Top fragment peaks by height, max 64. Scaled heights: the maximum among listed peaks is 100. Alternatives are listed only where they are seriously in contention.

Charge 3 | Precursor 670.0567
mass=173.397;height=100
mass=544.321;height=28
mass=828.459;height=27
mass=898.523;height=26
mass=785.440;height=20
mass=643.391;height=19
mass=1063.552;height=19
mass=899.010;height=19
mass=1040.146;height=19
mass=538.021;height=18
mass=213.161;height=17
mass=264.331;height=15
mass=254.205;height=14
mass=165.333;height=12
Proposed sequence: LVVQGVDKELVGQVAANIR
Probability: 60%
Competing matches: none found
Measured neutral mass: 2007.148 Da
Peak labels: 213.161: b2+ | 544.321: y5+ | 643.391: y6+ | 828.459: y8+ | 898.523: y17++

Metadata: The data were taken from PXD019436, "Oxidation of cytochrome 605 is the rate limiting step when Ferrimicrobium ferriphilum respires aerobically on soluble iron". Origin (species): Ferrimicrobium acidiphilum DSM 19497. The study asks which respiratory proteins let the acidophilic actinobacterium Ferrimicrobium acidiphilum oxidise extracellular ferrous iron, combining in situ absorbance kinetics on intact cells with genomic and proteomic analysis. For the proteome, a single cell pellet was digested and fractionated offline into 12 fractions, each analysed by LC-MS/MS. Experimental condition: run type: fraction series; strain: DSM 19497; material: cells; fraction: basic reverse phase fraction 05. Enzymatic digestion was performed using trypsin. Spectra were recorded on Orbitrap Fusion using HCD fragmentation.